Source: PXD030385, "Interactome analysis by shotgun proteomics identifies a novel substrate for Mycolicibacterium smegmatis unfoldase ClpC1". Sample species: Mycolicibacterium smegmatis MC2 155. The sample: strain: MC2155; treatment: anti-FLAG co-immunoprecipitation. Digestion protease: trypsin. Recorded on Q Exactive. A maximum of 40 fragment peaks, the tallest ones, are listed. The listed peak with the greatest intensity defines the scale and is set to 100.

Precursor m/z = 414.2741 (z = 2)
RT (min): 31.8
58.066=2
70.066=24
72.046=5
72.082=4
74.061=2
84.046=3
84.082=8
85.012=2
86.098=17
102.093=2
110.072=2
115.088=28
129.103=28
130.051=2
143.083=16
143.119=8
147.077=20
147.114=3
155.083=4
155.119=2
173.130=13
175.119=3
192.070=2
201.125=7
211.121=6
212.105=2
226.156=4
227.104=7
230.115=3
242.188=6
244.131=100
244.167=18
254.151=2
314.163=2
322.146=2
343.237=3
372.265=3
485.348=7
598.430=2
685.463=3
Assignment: AASILKPK
Confidence: very strong, 99%
Mods: none
Theoretical neutral mass: 826.5276 Da
Precursor error: +7.3 ppm
Share of listed intensity explained: 45%
Bond coverage: 6 of 7
Species: Mycolicibacterium smegmatis
Observed mass: 826.534 Da
Order taken from the database: none
Marked peaks:
58.066=2 = ?
70.066=24 = immonium P
72.046=5 = ?
72.082=4 = ?
74.061=2 = ?
84.046=3 = ?
84.082=8 = immonium K-NH3
85.012=2 = ?
86.098=17 = immonium L/I
102.093=2 = ?
110.072=2 = ?
115.088=28 = a2
129.103=28 = y1-H2O
130.051=2 = ?
143.083=16 = b2
143.119=8 = ?
147.077=20 = ?
147.114=3 = y1
155.083=4 = ?
155.119=2 = ?
173.130=13 = ?
175.119=3 = ?
192.070=2 = ?
201.125=7 = ?
211.121=6 = ?
212.105=2 = b3-H2O
226.156=4 = y2-H2O
227.104=7 = ?
230.115=3 = b3
242.188=6 = ?
244.131=100 = ?
244.167=18 = y2
254.151=2 = ?
314.163=2 = ?
322.146=2 = ?
343.237=3 = y6++
372.265=3 = y3
485.348=7 = y4
598.430=2 = y5
685.463=3 = y6